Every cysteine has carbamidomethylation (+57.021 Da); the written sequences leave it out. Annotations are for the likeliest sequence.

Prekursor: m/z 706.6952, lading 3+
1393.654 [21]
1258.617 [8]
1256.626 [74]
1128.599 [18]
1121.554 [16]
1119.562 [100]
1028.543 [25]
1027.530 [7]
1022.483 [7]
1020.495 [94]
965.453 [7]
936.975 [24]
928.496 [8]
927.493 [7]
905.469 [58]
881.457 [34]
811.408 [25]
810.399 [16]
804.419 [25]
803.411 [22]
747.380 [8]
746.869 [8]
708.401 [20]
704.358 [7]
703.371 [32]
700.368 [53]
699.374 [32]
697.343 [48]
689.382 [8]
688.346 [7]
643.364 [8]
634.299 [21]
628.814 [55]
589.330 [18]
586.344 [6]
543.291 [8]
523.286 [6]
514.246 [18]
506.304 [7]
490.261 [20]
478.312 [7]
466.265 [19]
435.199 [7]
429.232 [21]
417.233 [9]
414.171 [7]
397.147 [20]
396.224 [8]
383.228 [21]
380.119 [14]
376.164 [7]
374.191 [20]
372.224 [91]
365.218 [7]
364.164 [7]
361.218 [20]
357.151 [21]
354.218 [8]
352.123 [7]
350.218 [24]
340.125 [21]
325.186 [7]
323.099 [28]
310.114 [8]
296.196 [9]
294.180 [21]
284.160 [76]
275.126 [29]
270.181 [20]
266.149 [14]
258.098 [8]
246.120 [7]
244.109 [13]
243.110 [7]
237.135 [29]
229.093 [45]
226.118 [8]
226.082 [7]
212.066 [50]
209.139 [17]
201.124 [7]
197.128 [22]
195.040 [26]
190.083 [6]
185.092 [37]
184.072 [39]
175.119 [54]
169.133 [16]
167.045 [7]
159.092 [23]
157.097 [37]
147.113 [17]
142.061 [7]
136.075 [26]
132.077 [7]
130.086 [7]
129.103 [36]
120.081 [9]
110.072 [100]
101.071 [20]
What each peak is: 101.07 [immonium Q]; 110.07 [immonium H]; 129.10 [int(GV-CO)]; 157.10 [int(GV)]; 175.12 [y1]; 209.14 [int(VH-CO)]; 212.07 [b2-NH3]; 229.09 [b2]; 237.14 [int(VH)]; 243.11 [int(NQ)]; 270.18 [int(GVI)]; 275.13 [int(HH)]; 340.13 [b3-NH3]; 350.22 [int(IVH)]; 357.15 [b3]; 361.22 [y3]; 374.19 [int(VHH)]; 397.15 [b4-NH3]; 414.17 [b4]; 490.26 [y4]; 589.33 [y5]; 628.81 [y11²⁺]; 697.34 [y12²⁺]; 703.37 [y6]; 803.41 [y14²⁺]; 804.42 [y7]; 881.46 [y16²⁺]; 905.47 [y8]; 936.98 [y17-NH3²⁺]; 1020.50 [y9]; 1119.56 [y10]; 1256.63 [y11]
Leading candidate: NNQGVIVHHVDTTNVESVR
Assignment confidence: near certain, 99%
Other contenders: none in contention
Error: +1.1 ppm
Matched intensity: 52%
Bond coverage: 15 of 18
Protein: Cystathionine beta-lyase (met-2, Q1K8G0)
Measured neutral mass: 2117.064 Da

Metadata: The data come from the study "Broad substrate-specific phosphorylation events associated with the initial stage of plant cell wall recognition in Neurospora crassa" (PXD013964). This one is from Neurospora crassa. Sample details: strain: FGSC 2489; genotype: wild type; medium: Vogel's salts, pre-grown on 2% sucrose; treatment: glucomannodextrins; dose: 2 mM; time: 2 minute. For digestion, trypsin was used. The spectra were recorded on Q Exactive.